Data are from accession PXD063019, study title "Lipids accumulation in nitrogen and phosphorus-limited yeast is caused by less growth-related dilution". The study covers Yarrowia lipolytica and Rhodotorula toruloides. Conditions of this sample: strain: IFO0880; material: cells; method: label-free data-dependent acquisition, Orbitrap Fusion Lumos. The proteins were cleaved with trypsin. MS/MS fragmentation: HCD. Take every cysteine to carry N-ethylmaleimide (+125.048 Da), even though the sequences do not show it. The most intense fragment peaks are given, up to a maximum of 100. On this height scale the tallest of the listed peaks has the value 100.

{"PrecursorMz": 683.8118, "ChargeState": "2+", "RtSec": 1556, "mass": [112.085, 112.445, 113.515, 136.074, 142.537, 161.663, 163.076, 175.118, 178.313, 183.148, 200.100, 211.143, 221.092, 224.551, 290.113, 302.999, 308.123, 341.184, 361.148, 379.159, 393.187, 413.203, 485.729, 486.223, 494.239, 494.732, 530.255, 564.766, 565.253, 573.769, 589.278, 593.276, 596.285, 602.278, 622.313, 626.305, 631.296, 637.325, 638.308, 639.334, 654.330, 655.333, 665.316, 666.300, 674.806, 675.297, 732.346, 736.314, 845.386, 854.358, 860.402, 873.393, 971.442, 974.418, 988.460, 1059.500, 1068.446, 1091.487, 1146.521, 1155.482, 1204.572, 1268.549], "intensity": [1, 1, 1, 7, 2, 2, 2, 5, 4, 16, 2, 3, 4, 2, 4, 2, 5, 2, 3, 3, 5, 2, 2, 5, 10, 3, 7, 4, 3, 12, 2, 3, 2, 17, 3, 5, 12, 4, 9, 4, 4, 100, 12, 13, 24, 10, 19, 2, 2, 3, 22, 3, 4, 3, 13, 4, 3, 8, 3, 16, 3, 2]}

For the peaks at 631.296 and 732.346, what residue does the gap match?
Subtraction gives 101.050, which matches the residue mass of threonine (T) (101.048).

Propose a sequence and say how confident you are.
YGSAQQTHTSMR (prob. 99%)

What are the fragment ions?
prec-18^2+ at 674.806; y7 at 860.402; y6 at 732.346; y11^2+ at 602.278; y8 at 988.460; y5 at 631.296; y10^2+ at 573.769; prec-17^2+ at 675.297; y4 at 494.239; immonium Y at 136.074; y9^2+ at 530.255; y3 at 393.187; b3 at 308.123; y8-17^2+ at 486.223; y1 at 175.118; b2 at 221.092; y10-18^2+ at 564.766; b3-18 at 290.113; y8-17 at 971.442; y9 at 1059.500; y10 at 1146.521; y10-17^2+ at 565.253; b4-18 at 361.148; b8 at 873.393; y8^2+ at 494.732; y11-18^2+ at 593.276; b9 at 974.418; b4 at 379.159; y8-18^2+ at 485.729; b7 at 736.314; a8 at 845.386; immonium R-17 at 112.085

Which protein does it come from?
Signal recognition particle receptor subunit beta (FGENESH: predicted gene_7.404, A0A0K3CGR3, Rhodotorula toruloides), residues 81 to 92 (not unique: other genes encoding it, 2).

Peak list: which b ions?
b2, b3, b4, b7, b8 and b9.

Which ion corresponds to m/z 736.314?
That peak, m/z 736.314, is b7: the first 7 residues (YGSAQQT), charge 1+.